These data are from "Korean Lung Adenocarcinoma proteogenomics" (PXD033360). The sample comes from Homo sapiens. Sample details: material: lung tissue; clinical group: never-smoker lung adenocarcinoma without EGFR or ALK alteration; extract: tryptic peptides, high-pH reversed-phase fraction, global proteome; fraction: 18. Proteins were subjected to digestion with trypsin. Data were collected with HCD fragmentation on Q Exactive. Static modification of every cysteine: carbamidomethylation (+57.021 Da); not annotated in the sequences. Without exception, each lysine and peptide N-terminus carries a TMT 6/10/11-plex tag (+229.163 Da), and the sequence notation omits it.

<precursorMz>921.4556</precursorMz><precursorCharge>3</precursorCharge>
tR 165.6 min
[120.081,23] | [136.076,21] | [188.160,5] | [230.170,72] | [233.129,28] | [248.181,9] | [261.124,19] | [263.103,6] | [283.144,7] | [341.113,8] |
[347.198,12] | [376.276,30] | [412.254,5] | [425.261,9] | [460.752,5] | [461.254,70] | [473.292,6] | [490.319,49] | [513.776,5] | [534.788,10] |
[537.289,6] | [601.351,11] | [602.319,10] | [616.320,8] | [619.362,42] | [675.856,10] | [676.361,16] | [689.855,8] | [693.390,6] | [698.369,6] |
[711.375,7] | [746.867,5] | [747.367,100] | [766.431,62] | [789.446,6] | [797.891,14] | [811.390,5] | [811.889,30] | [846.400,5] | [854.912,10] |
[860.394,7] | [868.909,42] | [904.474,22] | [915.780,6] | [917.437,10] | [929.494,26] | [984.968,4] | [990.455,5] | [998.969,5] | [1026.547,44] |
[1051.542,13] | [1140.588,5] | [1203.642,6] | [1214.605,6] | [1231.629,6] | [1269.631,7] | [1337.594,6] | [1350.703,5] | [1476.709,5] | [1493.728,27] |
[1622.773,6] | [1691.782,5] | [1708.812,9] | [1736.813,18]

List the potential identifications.
SGYRIDFYFDENPYFENK (0.99)

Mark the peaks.
120.081: imm(F); 136.076: imm(Y); 230.170: intact tag; 233.129: int(PY-CO); 261.124: int(PY); 263.103: int(DF); 347.198: b4++; 376.276: y1; 461.254: b6++; 473.292: y2-NH3; 490.319: y2; 513.776: y6++; 534.788: b7++; 537.289: b3; 601.351: y3-H2O; 616.320: b8++; 619.362: y3; 676.361: b4-NH3; 689.855: b9++; 693.390: b4; 747.367: b10++; 766.431: y4; 789.446: b5-NH3; 811.889: b11++; 860.394: b12-NH3++; 868.909: b12++; 904.474: b6-NH3; 915.780: precursor-NH3+++; 917.437: b13++; 929.494: y5; 990.455: b14-NH3++; 998.969: b14++; 1026.547: y6; 1051.542: b7-NH3; 1140.588: y7; 1203.642: a8; 1214.605: b8-NH3; 1231.629: b8; 1269.631: y8; 1476.709: b10-NH3; 1493.728: b10; 1622.773: b11; 1708.812: a12; 1736.813: b12